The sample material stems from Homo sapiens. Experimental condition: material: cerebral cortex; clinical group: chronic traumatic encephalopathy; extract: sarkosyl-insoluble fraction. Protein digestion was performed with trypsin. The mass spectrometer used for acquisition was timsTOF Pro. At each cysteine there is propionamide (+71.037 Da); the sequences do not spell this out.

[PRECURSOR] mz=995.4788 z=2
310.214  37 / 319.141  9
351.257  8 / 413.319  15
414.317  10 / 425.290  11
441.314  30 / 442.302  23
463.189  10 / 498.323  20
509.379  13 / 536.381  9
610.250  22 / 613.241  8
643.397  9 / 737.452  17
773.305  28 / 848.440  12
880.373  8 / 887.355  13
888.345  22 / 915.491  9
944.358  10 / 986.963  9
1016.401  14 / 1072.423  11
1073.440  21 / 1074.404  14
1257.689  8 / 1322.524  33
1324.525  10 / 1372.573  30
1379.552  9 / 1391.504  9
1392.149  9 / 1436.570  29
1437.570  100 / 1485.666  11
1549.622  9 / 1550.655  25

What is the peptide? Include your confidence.
ITLIIGGSYGAGNYGM[Oxidation]CGR
Posterior probability: 0.99

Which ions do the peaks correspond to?
310.214 [b3-H2O], 441.314 [b4], 536.381 [b5-H2O], 610.250 [y5], 737.452 [b8-H2O], 773.305 [y6], 880.373 [y8-CH4SO], 887.355 [y7], 944.358 [y8], 986.963 [parent-NH3^2], 1072.423 [y10], 1322.524 [y12], 1372.573 [y14-CH4SO], 1379.552 [y13], 1436.570 [y14], 1549.622 [y15]

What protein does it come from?
Methylcrotonoyl-CoA carboxylase beta chain, mitochondrial (MCCC2, Q9HCC0), residues 437 to 455.

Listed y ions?
y5, y6, y7, y8, y10, y12, y13, y14 and y15.